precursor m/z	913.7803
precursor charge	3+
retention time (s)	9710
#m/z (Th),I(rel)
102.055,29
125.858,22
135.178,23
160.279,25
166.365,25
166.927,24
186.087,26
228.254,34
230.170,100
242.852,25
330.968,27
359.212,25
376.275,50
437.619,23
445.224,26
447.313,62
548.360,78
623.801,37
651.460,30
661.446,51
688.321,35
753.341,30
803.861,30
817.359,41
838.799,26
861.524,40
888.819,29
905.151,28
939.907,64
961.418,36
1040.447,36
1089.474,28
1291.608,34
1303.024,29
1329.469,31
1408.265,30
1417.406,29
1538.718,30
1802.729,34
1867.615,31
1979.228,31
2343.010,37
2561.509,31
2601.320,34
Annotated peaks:
- 102.055: E immonium
- 230.170: cleaved tag
- 359.212: b1
- 376.275: y1
- 445.224: b5²⁺
- 447.313: y2
- 548.360: y3
- 623.801: b8²⁺
- 661.446: y4
- 688.321: b9²⁺
- 817.359: b11²⁺
- 861.524: y6
- 939.907: b13²⁺
Call: [+229.1629]-EMNERLEDEEEMNAELTAK[+229.1629], probability 0.99
Mods: a TMT 6/10/11-plex tag on the N-terminus and a TMT 6/10/11-plex tag on K19
Molecular formula: C107[13C]8H189N27[15N]2O43S2
Monoisotopic mass: 2738.3145 Da
Explained intensity: 41%
Cleavages seen: 10 of 18

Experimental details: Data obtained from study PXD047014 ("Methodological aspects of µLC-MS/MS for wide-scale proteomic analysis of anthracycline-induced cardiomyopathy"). Species sampled: Oryctolagus cuniculus. The study tests whether microflow LC-MS/MS can replace nanoflow LC-MS/MS for deep TMT-based proteomics, applied to rabbit left ventricular myocardium from severe daunorubicin-induced cardiomyopathy. Three daunorubicin-treated and three saline control rabbits were TMT-labelled, pooled, and analysed after 1D or 2D (high-pH fractionation) separation. Sample details: strain: New Zealand White; material: left ventricular myocardium; tmt channels: daunorubicin-treated and saline control, 3 animals each. The digesting enzyme was trypsin. Instrument = Q Exactive; fragmentation = HCD.